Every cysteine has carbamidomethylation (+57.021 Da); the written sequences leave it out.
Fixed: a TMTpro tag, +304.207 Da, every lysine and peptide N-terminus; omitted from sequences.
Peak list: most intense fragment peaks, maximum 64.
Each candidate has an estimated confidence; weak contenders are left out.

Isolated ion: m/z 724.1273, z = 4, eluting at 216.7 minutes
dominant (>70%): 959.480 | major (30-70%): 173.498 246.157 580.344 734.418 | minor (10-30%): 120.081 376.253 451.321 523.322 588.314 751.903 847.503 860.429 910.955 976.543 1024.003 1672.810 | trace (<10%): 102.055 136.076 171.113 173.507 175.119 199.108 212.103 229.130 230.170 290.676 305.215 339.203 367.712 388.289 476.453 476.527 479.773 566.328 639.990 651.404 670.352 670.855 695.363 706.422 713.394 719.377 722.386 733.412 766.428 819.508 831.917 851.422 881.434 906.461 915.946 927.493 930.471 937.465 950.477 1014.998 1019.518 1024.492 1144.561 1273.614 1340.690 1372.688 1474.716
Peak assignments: {"175.119": "y1", "246.157": "y2", "722.386": "y6", "851.422": "y7", "1019.518": "y9", "588.314": "y10(2+)", "695.363": "y12(2+)", "751.903": "y13(2+)", "831.917": "y14(2+)", "860.429": "y15(2+)", "910.955": "y16(2+)", "959.480": "y17(2+)", "639.990": "y17(3+)", "1024.003": "y18(2+)", "376.253": "b1", "523.322": "b2", "580.344": "b3", "734.418": "b5", "847.503": "b6", "976.543": "b7", "229.130": "y2-NH3", "1273.614": "y11-NH3", "1372.688": "y12-NH3", "950.477": "y17-H2O(2+)", "1014.998": "y18-H2O(2+)", "706.422": "a5", "819.508": "a6", "171.113": "int GL", "199.108": "int PT", "212.103": "int GPG", "102.055": "imm. E", "120.081": "imm. F", "305.215": "tag ion"}
Peptide candidates:
1. AFGPGLEPTGCIVDRPAEFTIDAR (prob. 99%)
Modified residues: only the fixed ones | Chemical formula: C122[13C]7H202N32[15N]2O39S | Monoisotopic mass: 2892.4765 Da | Error: +1.3 ppm | Cleavages seen: 17 of 23 | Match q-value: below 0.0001 | Source protein: Filamin-C (Flnc, Q8VHX6) | Location: 673-696 | Organism: Mus musculus | Measured neutral mass: 2892.480 Da

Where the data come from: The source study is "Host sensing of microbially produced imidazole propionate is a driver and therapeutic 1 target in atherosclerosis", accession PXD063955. Taxon: Mus musculus. Enzyme used for proteolysis: trypsin. Acquired on Orbitrap Fusion with HCD.